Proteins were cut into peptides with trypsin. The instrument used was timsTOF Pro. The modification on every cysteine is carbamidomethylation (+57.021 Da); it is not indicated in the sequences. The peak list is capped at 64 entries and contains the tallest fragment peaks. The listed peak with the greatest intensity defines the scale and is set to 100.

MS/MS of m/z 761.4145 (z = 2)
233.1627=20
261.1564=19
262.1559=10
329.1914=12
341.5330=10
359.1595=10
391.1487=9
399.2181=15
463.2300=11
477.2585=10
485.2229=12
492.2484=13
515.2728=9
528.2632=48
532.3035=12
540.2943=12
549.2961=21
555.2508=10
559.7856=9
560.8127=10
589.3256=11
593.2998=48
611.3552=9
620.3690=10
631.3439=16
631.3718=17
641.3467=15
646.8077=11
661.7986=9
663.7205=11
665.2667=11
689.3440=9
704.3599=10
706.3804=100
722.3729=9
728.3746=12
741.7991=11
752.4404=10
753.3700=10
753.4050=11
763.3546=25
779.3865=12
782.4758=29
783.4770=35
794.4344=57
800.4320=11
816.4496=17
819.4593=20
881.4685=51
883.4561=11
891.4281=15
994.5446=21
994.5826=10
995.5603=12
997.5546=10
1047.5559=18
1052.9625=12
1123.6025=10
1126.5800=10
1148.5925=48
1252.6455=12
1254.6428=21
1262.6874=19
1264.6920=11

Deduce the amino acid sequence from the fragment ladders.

The precursor, m/z 761.4145 with charge state 2+, has neutral mass 1520.814 Da.

Reading from the C-terminal end, the y series starts at water plus a proton (19.018):
y ion 329.1914: +310.1736 = residues not identified by this step
y ion 492.2484: +163.0570 = Y
y ion 593.2998: +101.0514 = T
y ion 706.3804: +113.0806 = L/I
y ion 819.4593: +113.0789 = L/I
y ion 1047.5559: +228.0966 = perhaps D + L/I, or E + V, or M + P, or N + N (order unknown)
y ion 1148.5925: +101.0366 = T
Subtract the last y ion from the whole peptide (MH+): 373.23 = residues not identified by this step

b series (read from the N-terminus; start 1.007, a proton):
b2 261.1564: +260.1491 = perhaps F + L/I (order unknown)
b ion 589.3256: +328.1692 = residues not identified by this step
b ion 816.4496: +227.1240 = perhaps A + R, or L/I + N, or Q + V (order unknown)

Given the precursor mass, the b ion at 261.1564 and the y ion at 1148.5925 break bonds that are 113.08 apart: L/I
Given the precursor mass, the b ion at 589.3256 and the y ion at 1047.5559 break bonds that are 114.05 apart: N
Given the precursor mass, the b ion at 589.3256 and the y ion at 819.4593 break bonds that are 114.04 apart: N

Reading, N- to C-terminus: [260.1491 Da]LTNNLLTY[310.1736 Da] (unresolved stretches are given as masses). Mass does not tell L from I, so L stands for either.

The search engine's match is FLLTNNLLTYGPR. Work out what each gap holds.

260.1491 = FL (calculated 260.152)
310.1736 = GPR (calculated 310.175)
The peptide's calculated mass is 1520.835 Da.

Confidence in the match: very high
Fragment annotation:
mz,ion
329.19,y3 +GPR
492.25,y4 +Y
593.30,y5 +T
706.38,y6 +L
819.46,y7 +L
1047.56,y9 +NN
1148.59,y10 +T
631.34,y11 2+ +L
261.16,b2 +FL
589.33,b5 +LTN
816.45,b7 +NL
689.34,y6-NH3
515.27,y9-H2O 2+
233.16,a2